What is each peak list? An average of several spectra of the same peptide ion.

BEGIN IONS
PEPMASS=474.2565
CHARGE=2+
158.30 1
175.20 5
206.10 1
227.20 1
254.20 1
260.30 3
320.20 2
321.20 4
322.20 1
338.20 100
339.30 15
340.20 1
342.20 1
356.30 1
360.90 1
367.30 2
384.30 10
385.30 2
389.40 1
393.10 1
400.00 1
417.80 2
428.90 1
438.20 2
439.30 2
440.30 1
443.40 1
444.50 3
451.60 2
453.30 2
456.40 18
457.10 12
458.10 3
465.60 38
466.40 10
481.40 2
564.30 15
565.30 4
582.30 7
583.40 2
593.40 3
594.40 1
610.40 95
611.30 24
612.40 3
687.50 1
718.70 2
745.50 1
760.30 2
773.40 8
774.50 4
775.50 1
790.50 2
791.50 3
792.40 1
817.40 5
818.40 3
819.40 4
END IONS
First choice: LGGRPEYR [99%]
Mods: none
Elemental formula: C41H66N14O12
Theoretical neutral mass: 946.4985 Da
Share of listed intensity explained: 74%
Cleavages seen: 4 of 7
Protein's organism: Escherichia coli
Labelled peaks: 175.20: y1, 321.20: y2-NH3, 338.20: y2, 367.30: b4-NH3, 384.30: b4, 385.30: b4 isotope, 417.80: y7^2+, 465.60: precursor-H2O^2+, 564.30: y4, 565.30: y4 isotope, 582.30: a6, 593.40: b6-NH3, 594.40: b6-NH3 isotope, 610.40: b6, 611.30: b6 isotope, 773.40: b7, 774.50: b7 isotope, 817.40: y7-NH3, 818.40: y7-NH3 isotope

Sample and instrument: Sample organism: Escherichia coli. The spectra were recorded with CID fragmentation. Fragment m/z values are accurate only to about 0.5.